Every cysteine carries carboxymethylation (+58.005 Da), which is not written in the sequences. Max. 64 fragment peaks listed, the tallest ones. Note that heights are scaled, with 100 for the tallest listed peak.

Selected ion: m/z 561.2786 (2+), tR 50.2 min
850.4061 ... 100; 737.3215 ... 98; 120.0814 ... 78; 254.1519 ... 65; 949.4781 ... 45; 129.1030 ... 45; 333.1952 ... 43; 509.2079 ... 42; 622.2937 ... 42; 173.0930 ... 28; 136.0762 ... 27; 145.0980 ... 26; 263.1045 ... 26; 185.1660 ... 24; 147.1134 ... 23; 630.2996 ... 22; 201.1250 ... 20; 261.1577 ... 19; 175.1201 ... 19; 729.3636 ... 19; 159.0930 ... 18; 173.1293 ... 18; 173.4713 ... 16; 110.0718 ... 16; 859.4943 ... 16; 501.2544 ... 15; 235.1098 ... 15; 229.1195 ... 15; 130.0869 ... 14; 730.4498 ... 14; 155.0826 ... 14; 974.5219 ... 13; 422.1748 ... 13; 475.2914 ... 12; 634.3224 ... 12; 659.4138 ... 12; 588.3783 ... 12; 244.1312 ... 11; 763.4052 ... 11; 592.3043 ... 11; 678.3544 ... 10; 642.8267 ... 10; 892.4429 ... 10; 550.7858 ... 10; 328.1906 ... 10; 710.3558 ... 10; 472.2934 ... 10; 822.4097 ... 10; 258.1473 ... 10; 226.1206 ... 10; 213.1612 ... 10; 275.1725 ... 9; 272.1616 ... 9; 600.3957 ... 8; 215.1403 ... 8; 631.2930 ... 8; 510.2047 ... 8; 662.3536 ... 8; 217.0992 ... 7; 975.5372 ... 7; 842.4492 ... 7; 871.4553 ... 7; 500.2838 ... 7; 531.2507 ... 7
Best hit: ATVLDLSCNK
Reliability: 99%
Could also be: none close
PTMs: only the fixed ones; Bond coverage: 8 of 9; Taxon: Mus musculus; Neutral mass: 1120.543 Da; Order not shown by the fragments: A1-T2
Annotated peaks:
850.4061  y7
737.3215  y6
254.1519  b3-H2O
949.4781  y8
129.1030  y1-H2O
509.2079  y4
622.2937  y5
173.0930  b2
145.0980  a2
185.1660  int. VL-CO
147.1134  y1
201.1250  int. TV
261.1577  y2
173.1293  int. TV-CO
229.1195  int. LD
130.0869  y1-NH3
155.0826  b2-H2O
422.1748  y3
244.1312  y2-NH3
328.1906  int. VLD
213.1612  int. VL
272.1616  b3
500.2838  b5

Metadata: Species of origin: Mus musculus. The protease used was trypsin. Recorded on Orbitrap Fusion.